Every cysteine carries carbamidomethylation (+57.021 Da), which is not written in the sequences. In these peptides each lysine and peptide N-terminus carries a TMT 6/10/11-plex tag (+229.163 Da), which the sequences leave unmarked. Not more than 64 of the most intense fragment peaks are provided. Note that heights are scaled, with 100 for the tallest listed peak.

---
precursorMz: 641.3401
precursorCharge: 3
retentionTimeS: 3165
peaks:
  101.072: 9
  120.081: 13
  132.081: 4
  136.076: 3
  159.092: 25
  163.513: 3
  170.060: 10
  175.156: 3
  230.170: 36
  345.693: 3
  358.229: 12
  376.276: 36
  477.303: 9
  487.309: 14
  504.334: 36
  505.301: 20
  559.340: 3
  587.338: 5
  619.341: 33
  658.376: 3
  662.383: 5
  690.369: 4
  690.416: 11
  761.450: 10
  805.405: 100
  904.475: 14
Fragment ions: {"101.07": "imm(Q)", "120.08": "imm(F)", "159.09": "imm(W)", "230.17": "cleaved tag", "358.23": "b2", "376.28": "y1", "477.30": "a3", "487.31": "y2-NH3", "504.33": "y2", "505.30": "b3", "619.34": "b4", "690.42": "y3", "761.45": "y4", "805.41": "b6", "904.48": "b7"}
Top candidate: AGFNADVQEAWQK
Assignment confidence: confident
Calculated monoisotopic mass: 1921.0100 Da; Share of listed intensity explained: 89%; Backbone bonds with an ion: 9 of 12; Protein match: Hemoglobin subunit beta-1 (ba1, Q90486); Protein positions: 122-134; Species: Danio rerio; Order not fixed by the main ion series: A1-G2, A5-D6, Q8-E9

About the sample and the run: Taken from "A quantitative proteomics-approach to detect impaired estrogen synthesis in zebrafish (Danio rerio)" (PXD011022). Sample origin: Danio rerio. The sample: material: liver; time: 21 days exposure. Protease used: trypsin. Data acquired on Q Exactive.